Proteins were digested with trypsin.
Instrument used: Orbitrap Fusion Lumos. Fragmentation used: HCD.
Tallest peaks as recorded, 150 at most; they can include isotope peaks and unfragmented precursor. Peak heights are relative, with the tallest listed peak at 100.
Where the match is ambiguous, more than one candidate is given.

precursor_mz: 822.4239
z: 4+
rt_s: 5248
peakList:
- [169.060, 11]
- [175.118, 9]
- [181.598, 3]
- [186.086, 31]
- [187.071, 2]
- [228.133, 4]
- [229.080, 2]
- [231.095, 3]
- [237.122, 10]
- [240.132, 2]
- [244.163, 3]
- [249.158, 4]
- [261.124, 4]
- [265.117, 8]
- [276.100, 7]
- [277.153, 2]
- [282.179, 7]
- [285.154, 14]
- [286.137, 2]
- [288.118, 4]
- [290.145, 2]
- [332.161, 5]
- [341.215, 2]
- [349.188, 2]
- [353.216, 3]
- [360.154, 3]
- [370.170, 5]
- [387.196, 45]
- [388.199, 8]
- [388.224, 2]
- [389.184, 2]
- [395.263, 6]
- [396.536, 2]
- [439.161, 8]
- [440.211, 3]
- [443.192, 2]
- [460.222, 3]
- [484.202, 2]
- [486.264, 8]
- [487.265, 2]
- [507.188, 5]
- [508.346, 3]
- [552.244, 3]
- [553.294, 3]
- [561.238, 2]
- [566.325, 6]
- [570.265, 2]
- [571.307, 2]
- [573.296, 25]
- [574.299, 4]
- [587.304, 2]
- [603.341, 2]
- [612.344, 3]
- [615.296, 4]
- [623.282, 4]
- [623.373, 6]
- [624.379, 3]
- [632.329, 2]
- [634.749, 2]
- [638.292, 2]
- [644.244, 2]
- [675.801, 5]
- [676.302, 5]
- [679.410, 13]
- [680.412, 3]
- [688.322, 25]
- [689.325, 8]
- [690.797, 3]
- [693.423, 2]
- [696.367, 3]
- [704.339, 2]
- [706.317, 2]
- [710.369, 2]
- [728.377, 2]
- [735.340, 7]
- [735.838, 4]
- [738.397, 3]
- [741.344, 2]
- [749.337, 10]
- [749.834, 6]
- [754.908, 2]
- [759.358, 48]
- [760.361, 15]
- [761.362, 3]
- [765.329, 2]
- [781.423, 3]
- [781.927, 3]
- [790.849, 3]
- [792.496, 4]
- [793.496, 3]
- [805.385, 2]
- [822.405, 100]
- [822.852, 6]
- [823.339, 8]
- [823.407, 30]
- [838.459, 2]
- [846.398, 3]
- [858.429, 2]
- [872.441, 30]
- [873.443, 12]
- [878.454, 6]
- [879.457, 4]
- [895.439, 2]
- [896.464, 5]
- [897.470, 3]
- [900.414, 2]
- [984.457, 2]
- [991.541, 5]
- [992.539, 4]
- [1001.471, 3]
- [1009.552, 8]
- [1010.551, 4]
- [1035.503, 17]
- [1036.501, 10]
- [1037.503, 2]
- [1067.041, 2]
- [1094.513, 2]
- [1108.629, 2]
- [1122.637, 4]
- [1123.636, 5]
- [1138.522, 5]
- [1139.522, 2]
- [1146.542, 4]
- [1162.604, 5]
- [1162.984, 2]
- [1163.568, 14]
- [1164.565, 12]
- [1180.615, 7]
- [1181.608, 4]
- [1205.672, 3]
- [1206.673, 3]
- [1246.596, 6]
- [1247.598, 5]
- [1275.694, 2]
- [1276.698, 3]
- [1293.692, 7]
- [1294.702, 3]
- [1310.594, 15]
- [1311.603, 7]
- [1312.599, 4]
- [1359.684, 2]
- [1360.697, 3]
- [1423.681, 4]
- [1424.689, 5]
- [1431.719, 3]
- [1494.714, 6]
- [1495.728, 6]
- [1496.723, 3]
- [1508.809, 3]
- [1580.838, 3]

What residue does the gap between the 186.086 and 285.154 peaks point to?
Difference 99.068, in line with valine (V) (residue mass 99.068).

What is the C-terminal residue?
Residue: arginine (R).

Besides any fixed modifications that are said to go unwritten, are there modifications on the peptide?
Yes, this peptide has oxidation on M21.

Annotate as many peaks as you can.
759.358,y7
387.196,y3
186.086,b2
872.441,y8
688.322,y6
573.296,y5
1035.503,y9
1310.594,y11
760.361,y7 13C
285.154,b3
1163.568,y10
679.410,b7
873.443,y8 13C
1164.565,y10 13C
169.060,b2-17
1036.501,y9 13C
175.118,y1
689.325,y6 13C
388.199,y3 13C
486.264,y4
439.161,internal M[Oxidation]QY
1311.603,y11 13C
282.179,internal PAL
1180.615,b12
276.100,internal M[Oxidation]Q
1293.692,b13
1246.596,y11-64
1495.728,y13 13C
566.325,b6
623.373,internal PALLLD
1494.714,y13
395.263,internal PALL
1162.604,b12-18
332.161,internal AIM[Oxidation]
370.170,y3-17
1424.689,y12 13C
1247.598,y11-64 13C
792.496,b8
1423.681,y12
261.124,internal IM[Oxidation]
1181.608,b12 13C
228.133,internal QV
574.299,y5 13C
1146.542,y10-17
1312.599,y11 13C2
249.158,internal YL-28
288.118,internal TEG
460.222,internal AIM[Oxidation]Q
1294.702,b13 13C
680.412,b7 13C
552.244,internal IM[Oxidation]QY
231.095,internal TE
761.362,y7 13C2
624.379,internal PALLLD 13C
1496.723,y13 13C2
1276.698,b13-18 13C
1360.697,y12-64 13C
793.496,b8 13C
508.346,internal PALLL
1037.503,y9 13C2
487.265,y4 13C
741.344,y7-18
277.153,internal YL
286.137,internal EGV
1275.694,b13-18
341.215,internal GVAI
1359.684,y12-64
187.071,internal EG
389.184,internal IM[Oxidation]Q
290.145,y2

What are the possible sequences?
- GQVPALLLDDGTLLTEGVAIM[Oxidation]QYLADSVPDR [99%]

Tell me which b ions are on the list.
b2, b3, b6, b7, b8, b12 and b13.

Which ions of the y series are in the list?
y1, y2, y3, y4, y5, y6, y7, y8, y9, y10, y11, y12 and y13.

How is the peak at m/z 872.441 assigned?
The signal at m/z 872.441 corresponds to y8, namely the last 8 residues (LADSVPDR), charge 1+.